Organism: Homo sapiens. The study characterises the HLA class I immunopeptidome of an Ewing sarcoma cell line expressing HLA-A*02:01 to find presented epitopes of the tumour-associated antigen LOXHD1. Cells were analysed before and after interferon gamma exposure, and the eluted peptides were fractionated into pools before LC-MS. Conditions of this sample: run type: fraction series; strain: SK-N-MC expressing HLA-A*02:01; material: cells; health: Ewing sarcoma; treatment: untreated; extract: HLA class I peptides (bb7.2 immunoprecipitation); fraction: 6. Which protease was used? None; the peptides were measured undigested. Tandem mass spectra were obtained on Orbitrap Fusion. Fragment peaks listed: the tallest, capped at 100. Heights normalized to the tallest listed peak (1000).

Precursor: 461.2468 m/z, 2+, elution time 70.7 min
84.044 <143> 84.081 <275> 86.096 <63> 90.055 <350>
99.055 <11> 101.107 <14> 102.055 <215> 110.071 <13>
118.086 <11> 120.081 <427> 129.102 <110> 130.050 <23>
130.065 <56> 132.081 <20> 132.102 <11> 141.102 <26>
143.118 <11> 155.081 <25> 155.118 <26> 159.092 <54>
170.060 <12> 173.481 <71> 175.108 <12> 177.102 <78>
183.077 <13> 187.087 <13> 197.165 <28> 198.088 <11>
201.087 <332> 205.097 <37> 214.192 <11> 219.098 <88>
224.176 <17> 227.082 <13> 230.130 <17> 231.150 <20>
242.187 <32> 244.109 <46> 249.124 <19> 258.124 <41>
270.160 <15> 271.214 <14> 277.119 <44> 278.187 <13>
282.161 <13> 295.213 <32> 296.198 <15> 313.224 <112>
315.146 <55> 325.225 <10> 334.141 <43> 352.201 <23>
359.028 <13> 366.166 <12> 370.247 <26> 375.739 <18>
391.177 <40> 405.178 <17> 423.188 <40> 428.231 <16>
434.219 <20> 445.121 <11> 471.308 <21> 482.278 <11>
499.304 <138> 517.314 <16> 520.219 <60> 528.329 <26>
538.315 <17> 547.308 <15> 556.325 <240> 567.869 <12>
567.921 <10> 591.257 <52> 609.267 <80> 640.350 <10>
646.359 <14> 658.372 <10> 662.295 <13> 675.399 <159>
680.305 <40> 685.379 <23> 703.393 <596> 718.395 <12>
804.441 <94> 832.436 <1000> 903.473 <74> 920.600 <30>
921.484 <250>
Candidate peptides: {"KLAWGFEA": 0.99}
Molecular formula: C45H64N10O11
Theoretical neutral mass: 920.4756 Da
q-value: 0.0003
From protein: Protein FAM204A (FAM204A, Q9H8W3)
Protein's organism: Homo sapiens
Precursor neutral mass: 920.479 Da
Assignments:
y1: 90.055
y2: 219.098
y3: 366.166
y4: 423.188
y5: 609.267
y6: 680.305
b2: 242.187
b3: 313.224
b4: 499.304
b5: 556.325
b6: 703.393
b6(2+): 352.201
b7: 832.436
y2-H2O: 201.087
y4-H2O: 405.178
y5-H2O: 591.257
y6-H2O: 662.295
b2-H2O: 224.176
b3-H2O: 295.213
b3-NH3: 296.198
b4-NH3: 482.278
b5-H2O: 538.315
b6-H2O: 685.379
a1: 101.107
a2: 214.192
a4: 471.308
a5: 528.329
a6: 675.399
a7: 804.441
precursor: 921.484
internal GF-CO: 177.102
internal GF: 205.097
internal AW-CO: 230.130
internal WG: 244.109
internal FE-CO: 249.124
internal AW: 258.124
internal FE: 277.119
internal AWG: 315.146
internal GFE: 334.141
internal WGF: 391.177
internal LAWG: 428.231
internal WGFE: 520.219
imm E-H2O: 84.044
imm K-NH3: 84.081
imm L/I: 86.096
imm E: 102.055
imm F: 120.081
imm W: 159.092